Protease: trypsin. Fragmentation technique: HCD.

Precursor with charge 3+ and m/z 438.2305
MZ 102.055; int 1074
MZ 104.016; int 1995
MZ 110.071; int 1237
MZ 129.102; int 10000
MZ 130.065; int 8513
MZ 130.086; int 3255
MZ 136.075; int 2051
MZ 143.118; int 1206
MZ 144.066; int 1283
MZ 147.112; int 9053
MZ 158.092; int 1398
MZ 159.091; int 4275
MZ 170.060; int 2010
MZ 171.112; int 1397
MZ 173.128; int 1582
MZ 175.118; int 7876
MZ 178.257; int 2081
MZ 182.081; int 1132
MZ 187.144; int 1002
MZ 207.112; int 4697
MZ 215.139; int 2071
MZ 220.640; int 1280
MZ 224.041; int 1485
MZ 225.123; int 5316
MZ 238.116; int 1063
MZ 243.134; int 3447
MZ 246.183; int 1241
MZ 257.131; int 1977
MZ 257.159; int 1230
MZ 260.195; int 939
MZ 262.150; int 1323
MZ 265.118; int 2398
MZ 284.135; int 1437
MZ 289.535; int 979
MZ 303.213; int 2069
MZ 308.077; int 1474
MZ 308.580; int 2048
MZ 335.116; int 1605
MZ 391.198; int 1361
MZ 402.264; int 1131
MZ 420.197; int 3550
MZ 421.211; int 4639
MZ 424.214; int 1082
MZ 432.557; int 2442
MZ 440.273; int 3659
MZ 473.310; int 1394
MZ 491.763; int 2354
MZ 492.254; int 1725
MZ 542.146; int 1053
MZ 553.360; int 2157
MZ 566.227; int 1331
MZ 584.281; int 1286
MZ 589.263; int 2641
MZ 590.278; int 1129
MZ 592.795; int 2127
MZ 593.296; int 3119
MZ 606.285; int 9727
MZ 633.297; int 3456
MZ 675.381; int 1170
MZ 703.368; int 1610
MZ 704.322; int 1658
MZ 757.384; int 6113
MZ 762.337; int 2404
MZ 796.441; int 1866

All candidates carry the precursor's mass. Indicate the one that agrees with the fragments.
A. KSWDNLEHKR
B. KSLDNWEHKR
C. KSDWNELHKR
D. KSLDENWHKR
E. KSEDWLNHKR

It's C: KSDWNELHKR. Series b and y, matched ions: 6 for A, 5 for B, 8 for C, 5 for D and 5 for E.

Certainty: 99%
Explained peaks: {"102.055": "immonium E", "110.071": "immonium H", "158.092": "y1-NH3", "159.091": "immonium W", "175.118": "y1", "220.640": "y3(2+)", "303.213": "y2", "432.557": "p-NH3(3+)", "440.273": "y3", "491.763": "y7(2+)", "553.360": "y4", "584.281": "y9-NH3(2+)", "592.795": "y9(2+)", "593.296": "y9(2+) isotope", "796.441": "y6"}